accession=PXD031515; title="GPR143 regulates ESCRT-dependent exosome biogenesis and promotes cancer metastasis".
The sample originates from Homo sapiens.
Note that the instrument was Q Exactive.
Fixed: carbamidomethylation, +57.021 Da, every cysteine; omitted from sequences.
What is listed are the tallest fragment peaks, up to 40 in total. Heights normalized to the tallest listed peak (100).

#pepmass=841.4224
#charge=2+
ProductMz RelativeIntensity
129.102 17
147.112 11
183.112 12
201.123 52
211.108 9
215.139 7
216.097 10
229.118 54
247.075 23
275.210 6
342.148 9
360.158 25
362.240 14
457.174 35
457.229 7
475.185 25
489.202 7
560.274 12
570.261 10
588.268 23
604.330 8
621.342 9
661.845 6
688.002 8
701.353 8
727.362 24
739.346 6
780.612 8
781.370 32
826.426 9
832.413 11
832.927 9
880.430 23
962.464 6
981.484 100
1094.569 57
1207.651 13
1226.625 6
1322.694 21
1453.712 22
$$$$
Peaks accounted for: 147.11 y1 +K, 275.21 y2 +K, 362.24 y3 +S, 621.34 y5 +CV, 781.37 y6 +C, 880.43 y7 +V, 981.48 y8 +T, 1094.57 y9 +I, 1207.65 y10 +L, 604.33 y10^2, 1322.69 y11 +D, 661.85 y11^2, 1453.71 y12 +M, 727.36 y12^2, 229.12 b2 +EV, 360.16 b3 +M, 475.19 b4 +D, 588.27 b5 +L, 701.35 b6 +I, 129.10 y1-H2O, 211.11 b2-H2O, 342.15 b3-H2O, 457.17 b4-H2O, 570.26 b5-H2O, 201.12 a2, 560.27 a5, 832.41 precursor-H2O^2, 215.14 internal IT, 247.08 internal MD, 832.93 precursor-H2O^2+i
Sequence: EVMDLITVCCVSKK, 99%
Modifications: only the fixed ones | Chemical formula: C70H124N18O23S3 | Mass error: +3.2 ppm | Share of listed intensity explained: 90% | Cleavages seen: 11 of 13 | Stretches of unproven order: E1-V2, C10-V11